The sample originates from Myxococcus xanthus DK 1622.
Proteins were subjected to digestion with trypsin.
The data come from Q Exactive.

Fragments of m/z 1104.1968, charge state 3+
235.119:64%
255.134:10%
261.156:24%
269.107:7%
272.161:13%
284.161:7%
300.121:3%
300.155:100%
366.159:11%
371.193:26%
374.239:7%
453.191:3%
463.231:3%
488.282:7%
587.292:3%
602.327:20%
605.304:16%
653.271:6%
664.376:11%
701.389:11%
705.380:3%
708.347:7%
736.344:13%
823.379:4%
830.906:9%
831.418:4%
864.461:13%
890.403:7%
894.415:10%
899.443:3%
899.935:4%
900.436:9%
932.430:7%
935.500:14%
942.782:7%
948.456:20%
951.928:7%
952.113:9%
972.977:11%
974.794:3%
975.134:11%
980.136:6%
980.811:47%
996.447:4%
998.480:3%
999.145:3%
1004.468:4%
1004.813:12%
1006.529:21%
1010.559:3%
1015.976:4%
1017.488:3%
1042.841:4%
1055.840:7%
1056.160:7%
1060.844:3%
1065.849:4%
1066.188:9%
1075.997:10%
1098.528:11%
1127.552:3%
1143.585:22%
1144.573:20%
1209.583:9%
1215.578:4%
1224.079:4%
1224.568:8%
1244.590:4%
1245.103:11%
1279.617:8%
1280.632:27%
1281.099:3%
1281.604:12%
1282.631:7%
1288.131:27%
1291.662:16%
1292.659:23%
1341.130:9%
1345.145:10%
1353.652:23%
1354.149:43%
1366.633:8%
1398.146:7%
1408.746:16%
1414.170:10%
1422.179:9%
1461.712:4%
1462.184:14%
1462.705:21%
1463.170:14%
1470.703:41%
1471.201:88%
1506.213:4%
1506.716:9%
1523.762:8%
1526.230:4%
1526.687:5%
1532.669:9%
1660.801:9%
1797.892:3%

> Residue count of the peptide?
29 residues.

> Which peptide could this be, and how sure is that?
DALAPHMSAETLEFHHDKHHAAYVNNLNK (99%)

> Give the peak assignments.
y(2)+ (261.156), y(3)+ (374.239), y(4)+ (488.282), y(5)+ (602.327), y(6)+ (701.389), y(7)+ (864.461), y(8)+ (935.500), y(9)+ (1006.529), y(10)+ (1143.585), y(12)+ (1408.746), y(13)+ (1523.762), y(15)+ (1797.892), y(15)++ (899.443), y(16)++ (972.977), y(19)++ (1144.573), y(22)++ (1288.131), y(23)++ (1353.652), y(24)++ (1422.179), y(25)++ (1470.703), y(26)++ (1506.213), b(3)+ (300.155), b(4)+ (371.193), b(6)+ (605.304), b(7)+ (736.344), b(8)+ (823.379), b(9)+ (894.415), b(13)+ (1366.633), b(17)++ (951.928), b(18)++ (1015.976), b(22)++ (1224.079), y(22)-NH3++ (1279.617), y(23)-NH3++ (1345.145), y(25)-H2O++ (1461.712), y(25)-NH3++ (1462.184), b(6)-H2O+ (587.292), b(19)-NH3++ (1075.997), a(3)+ (272.161), a(7)+ (708.347), prec-NH3+++ (1098.528), internal PH (235.119), internal HM (269.107), internal PHM (366.159), internal PHMS (453.191), internal PHMSAE (653.271), y(23)++ iso1 (1354.149), y(25)++ iso1 (1471.201), y(26)++ iso1 (1506.716)

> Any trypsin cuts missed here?
Uncut after K18; total 1.

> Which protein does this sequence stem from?
Superoxide dismutase (sodB, Q1D2Y6), residues 13 to 41.

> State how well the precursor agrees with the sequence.
-1.6 ppm, based on a calculated m/z of 1104.1985.

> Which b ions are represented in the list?
b3, b4, b6, b7, b8, b9, b13, b17, b18 and b22.